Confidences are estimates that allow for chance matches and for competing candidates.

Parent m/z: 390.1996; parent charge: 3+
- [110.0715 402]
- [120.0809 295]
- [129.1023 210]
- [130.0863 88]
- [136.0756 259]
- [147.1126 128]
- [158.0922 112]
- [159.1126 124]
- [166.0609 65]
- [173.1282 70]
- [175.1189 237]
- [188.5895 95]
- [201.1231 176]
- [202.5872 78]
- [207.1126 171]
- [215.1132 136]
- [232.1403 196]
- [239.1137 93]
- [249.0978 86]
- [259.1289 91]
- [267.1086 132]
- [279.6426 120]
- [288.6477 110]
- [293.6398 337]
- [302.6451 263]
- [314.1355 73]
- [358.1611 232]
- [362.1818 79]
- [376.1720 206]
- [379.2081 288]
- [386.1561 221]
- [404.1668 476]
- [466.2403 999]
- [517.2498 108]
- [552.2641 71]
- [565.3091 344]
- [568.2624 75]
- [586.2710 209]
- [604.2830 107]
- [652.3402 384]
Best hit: [+27.9949]-HTHLSVSFGR
Certainty: probable
Mods: formylation on the N-terminus; Chemical formula: C51H77N17O15; Theoretical neutral mass: 1167.5785 Da; Share of listed intensity explained: 78%; Bonds covered: 9 of 9; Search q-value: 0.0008; From protein: Immunoglobulin superfamily member 8 (Igsf8, Q8R366); Taxon: Mus musculus
Peak annotations:
466.24: y(4)
404.17: b(3)
110.07: H immonium
652.34: y(6)
565.31: y(5)
293.64: b(5)-H2O++
120.08: F immonium
379.21: y(3)
302.65: b(5)++
175.12: y(1)
386.16: b(3)-H2O
586.27: b(5)-H2O
376.17: a(3)
232.14: y(2)
201.12: internal-LS
215.11: y(2)-NH3
267.11: b(2)
158.09: y(1)-NH3
517.25: b(4)
604.28: b(5)
239.11: a(2)
259.13: b(4)++
249.10: b(2)-H2O
362.18: y(3)-NH3
202.59: b(3)++
173.13: internal-LS-CO
166.06: b(1)

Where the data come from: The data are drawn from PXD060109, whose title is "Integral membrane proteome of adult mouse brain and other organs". Taxonomy: Mus musculus. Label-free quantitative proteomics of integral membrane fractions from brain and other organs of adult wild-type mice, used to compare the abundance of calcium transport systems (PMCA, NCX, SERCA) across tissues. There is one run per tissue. Sample details: genotype: wild type; material: forebrain; extract: integral membrane fraction (carbonate-extracted); time: adult. Protease: trypsin.